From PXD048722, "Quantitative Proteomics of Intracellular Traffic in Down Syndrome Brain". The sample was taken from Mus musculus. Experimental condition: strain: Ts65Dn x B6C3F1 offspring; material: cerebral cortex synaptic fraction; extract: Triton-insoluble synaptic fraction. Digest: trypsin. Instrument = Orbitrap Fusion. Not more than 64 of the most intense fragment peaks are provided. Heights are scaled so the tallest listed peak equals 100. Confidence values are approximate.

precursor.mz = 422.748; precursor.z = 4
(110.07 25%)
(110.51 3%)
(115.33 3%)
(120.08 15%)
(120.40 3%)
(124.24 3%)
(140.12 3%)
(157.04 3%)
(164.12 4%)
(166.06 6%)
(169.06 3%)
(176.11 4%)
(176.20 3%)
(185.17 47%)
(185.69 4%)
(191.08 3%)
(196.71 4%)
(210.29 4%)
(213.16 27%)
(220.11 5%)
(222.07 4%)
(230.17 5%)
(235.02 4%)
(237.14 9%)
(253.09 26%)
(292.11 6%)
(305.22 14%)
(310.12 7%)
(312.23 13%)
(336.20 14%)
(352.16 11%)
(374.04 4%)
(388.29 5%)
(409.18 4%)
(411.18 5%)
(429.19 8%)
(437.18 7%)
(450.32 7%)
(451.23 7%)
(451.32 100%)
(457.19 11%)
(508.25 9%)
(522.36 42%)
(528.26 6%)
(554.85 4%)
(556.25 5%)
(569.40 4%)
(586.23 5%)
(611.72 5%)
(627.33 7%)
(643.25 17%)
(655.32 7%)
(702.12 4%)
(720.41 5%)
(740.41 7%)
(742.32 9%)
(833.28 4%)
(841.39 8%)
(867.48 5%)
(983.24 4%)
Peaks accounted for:
mz,ion
451.32,y1
522.36,y2
213.16,b2
312.23,b3
720.41,b7
867.48,b8
185.17,a2
237.14,int. VH
253.09,int. HD
310.12,int. HDG
336.20,int. VVH
352.16,int. VHD
409.18,int. VHDG
451.23,int. VVHD
457.19,int. HDGF
110.07,imm H
120.08,imm F
305.22,cleaved tag
Possible identities:
#1 VLVVHDGFEGLAK[TMTpro] | very high
Modifications: a TMTpro tag on K13; Explained intensity: 64%; Cleavages seen: 6 of 12; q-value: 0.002; Residues whose order the peaks leave open: V1-L2, V4-G7, E9-L11